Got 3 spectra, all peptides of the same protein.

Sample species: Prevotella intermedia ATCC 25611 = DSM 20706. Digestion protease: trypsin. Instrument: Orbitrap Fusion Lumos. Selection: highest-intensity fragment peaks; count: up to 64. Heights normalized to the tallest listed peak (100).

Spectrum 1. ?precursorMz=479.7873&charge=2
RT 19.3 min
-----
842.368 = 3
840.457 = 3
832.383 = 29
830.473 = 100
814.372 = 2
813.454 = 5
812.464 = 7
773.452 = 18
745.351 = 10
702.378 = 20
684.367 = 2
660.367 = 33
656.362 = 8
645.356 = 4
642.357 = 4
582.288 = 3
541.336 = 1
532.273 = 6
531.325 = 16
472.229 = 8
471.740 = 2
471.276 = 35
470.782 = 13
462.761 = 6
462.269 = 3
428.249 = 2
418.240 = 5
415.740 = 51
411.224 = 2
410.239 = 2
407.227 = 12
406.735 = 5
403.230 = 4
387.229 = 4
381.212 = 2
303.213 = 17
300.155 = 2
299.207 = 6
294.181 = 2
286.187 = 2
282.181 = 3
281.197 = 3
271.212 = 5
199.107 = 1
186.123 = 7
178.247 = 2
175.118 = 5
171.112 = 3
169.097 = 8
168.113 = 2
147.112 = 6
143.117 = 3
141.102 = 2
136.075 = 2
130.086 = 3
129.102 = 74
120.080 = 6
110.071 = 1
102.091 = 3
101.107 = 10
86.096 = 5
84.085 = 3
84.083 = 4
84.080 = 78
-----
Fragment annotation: 147.112 is y1 +K, 303.213 is y2 +R, 418.240 is y3 +D, 531.325 is y4 +I, 660.367 is y5 +E, 773.452 is y6 +I, 387.229 is y6++, 830.473 is y7 +G, 415.740 is y7++, 186.123 is b2 +KG, 299.207 is b3 +I, 428.249 is b4 +E, 541.336 is b5 +I, 656.362 is b6 +D, 812.464 is b7 +R, 406.735 is b7++, 129.102 is y1-H2O, 130.086 is y1-NH3, 286.187 is y2-NH3, 642.357 is y5-H2O, 813.454 is y7-NH3, 407.227 is y7-NH3++, 168.113 is b2-H2O, 169.097 is b2-NH3, 281.197 is b3-H2O, 282.181 is b3-NH3, 410.239 is b4-H2O, 411.224 is b4-NH3, 101.107 is a1, 271.212 is a3, 470.782 is p-H2O++, 471.276 is p-NH3++, 143.117 is internal GI-CO, 171.112 is internal GI, 300.155 is internal GIE, 84.080 is K-NH3 immonium, 86.096 is L/I immonium
Candidate sequences:
  KGIEIDRK - 99%

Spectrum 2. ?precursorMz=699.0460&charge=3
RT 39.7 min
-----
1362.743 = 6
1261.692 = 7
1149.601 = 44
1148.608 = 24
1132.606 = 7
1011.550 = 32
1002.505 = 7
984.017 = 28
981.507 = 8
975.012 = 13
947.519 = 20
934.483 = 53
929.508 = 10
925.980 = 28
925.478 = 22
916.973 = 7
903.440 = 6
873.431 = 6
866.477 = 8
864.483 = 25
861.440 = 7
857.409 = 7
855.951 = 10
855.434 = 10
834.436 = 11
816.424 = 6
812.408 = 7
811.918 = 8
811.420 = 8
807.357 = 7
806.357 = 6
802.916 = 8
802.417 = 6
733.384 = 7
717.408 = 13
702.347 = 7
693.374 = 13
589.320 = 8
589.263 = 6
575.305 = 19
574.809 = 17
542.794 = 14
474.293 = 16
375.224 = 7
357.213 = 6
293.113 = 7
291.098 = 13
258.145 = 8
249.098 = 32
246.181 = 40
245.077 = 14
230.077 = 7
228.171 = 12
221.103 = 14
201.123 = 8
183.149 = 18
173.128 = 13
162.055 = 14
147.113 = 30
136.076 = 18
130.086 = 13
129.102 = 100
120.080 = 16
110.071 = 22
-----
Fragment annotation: 147.113 is y1 +K, 246.181 is y2 +V, 375.224 is y3 +E, 474.293 is y4 +V, 589.320 is y5 +D, 717.408 is y6 +K, 864.483 is y7 +F, 1011.550 is y8 +F, 1148.608 is y9 +H, 574.809 is y9++, 1261.692 is y10 +I, 1362.743 is y11 +T, 934.483 is y16++, 984.017 is y17++ +V, 228.171 is b2 +KV, 733.384 is b7, 834.436 is b8 +T, 947.519 is b9 +I, 542.794 is b10++ +H, 811.420 is b14++, 925.478 is b16++ +VE, 975.012 is b17++ +V, 129.102 is y1-H2O, 130.086 is y1-NH3, 357.213 is y3-H2O, 816.424 is b8-H2O, 929.508 is b9-H2O, 802.417 is b14-H2O++, 802.916 is b14-NH3++, 916.973 is b16-NH3++, 693.374 is p-NH3+++, 258.145 is internal VGT, 110.071 is H immonium, 120.080 is F immonium, 811.918 is b14++ isotope, 925.980 is b16++ isotope
Candidate sequences:
  KVGTFEATIHFFKDVEVK - 99%

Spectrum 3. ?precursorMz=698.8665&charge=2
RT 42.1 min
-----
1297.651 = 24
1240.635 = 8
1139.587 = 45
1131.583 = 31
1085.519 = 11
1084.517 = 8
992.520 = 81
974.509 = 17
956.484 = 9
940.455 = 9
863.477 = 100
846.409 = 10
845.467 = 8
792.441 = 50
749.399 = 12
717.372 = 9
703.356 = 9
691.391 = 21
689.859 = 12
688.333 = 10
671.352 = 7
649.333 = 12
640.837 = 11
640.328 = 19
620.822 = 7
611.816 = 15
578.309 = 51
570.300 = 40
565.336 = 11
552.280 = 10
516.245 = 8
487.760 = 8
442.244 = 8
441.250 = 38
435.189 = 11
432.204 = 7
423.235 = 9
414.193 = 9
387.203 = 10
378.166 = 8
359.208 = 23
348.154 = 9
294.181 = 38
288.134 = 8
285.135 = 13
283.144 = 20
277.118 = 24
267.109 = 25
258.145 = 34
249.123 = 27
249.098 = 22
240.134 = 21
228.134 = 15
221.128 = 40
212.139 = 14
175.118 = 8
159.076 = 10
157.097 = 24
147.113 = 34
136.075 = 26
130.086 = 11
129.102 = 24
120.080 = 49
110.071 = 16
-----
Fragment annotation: 147.113 is y1 +K, 294.181 is y2 +F, 441.250 is y3 +F, 578.309 is y4 +H, 691.391 is y5 +I, 792.441 is y6 +T, 863.477 is y7 +A, 992.520 is y8 +E, 1139.587 is y9 +F, 570.300 is y9++, 1240.635 is y10 +T, 620.822 is y10++, 1297.651 is y11 +G, 649.333 is y11++, 157.097 is b2 +VG, 258.145 is b3 +T, 956.484 is b9, 552.280 is b10++ +F, 130.086 is y1-NH3, 845.467 is y7-H2O, 423.235 is y7-H2O++, 974.509 is y8-H2O, 487.760 is y8-H2O++, 611.816 is y10-H2O++, 640.328 is y11-H2O++, 240.134 is b3-H2O, 387.203 is b4-H2O, 516.245 is b5-H2O, 688.333 is b7-H2O, 129.102 is a2, 689.859 is p-H2O++, 159.076 is internal GT, 221.128 is internal TF-CO, 249.123 is internal TF, 277.118 is internal FE, 285.135 is internal HF, 348.154 is internal FEA, 378.166 is internal TFE, 432.204 is internal HFF, 435.189 is internal GTFE, 110.071 is H immonium, 120.080 is F immonium
Candidate sequences:
  VGTFEATIHFFK - 99%

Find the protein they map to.
Large ribosomal subunit protein bL9 (rplI, A0A2D3LKJ2).

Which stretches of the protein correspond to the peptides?
KGIEIDRK (105-112), KVGTFEATIHFFKDVEVK (121-138), VGTFEATIHFFK (122-133).

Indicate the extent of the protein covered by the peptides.
26 of 178 residues; coverage 15%.